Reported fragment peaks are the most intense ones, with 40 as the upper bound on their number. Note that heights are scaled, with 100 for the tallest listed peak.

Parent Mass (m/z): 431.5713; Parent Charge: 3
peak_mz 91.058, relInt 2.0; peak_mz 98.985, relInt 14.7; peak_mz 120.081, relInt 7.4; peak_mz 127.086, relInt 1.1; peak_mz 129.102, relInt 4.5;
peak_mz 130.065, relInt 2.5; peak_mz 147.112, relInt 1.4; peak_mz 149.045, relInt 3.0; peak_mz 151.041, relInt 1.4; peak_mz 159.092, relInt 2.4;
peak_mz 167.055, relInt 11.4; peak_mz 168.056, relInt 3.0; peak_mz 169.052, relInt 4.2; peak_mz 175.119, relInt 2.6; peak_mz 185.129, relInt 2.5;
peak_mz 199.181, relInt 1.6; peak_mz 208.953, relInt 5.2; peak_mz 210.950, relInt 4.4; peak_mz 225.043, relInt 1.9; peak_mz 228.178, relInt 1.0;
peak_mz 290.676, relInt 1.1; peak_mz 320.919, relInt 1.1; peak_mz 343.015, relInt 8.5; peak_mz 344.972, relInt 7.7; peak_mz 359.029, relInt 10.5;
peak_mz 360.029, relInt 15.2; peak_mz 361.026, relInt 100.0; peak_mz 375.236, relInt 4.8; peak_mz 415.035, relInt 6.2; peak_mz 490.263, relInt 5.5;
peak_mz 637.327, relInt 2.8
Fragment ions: 120.081 imm F; 159.092 imm W; 175.119 y1; 375.236 y3; 490.263 y4; 637.327 y5
Likeliest peptide: LKVWEFDSIR (0.90)
Modified residues: none
Calculated mass: 1291.6925 Da
Precursor error: -0.3 ppm
From protein: Phosphopantetheinyl transferase (HWQ14_05070, A0A7H8UBD1)
Protein positions: 205-214
Protein's organism: Enterobacter cloacae
Measured neutral mass: 1291.692 Da
Order not fixed by the main ion series: L1-E5, S8-I9

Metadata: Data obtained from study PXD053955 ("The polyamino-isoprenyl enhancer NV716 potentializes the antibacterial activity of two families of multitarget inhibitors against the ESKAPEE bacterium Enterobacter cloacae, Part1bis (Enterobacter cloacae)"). The sample was prepared from Enterobacter cloacae. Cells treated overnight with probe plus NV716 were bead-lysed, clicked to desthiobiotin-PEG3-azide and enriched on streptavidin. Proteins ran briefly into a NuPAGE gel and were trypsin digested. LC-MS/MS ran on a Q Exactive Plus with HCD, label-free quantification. Recorded for this sample: strain: ATCC 23355; material: cell lysate; extract: streptavidin enrichment of click-labelled proteins. Digestion protease: trypsin. Acquired on Q Exactive Plus. Note that fragments of known charge are reported as if singly charged.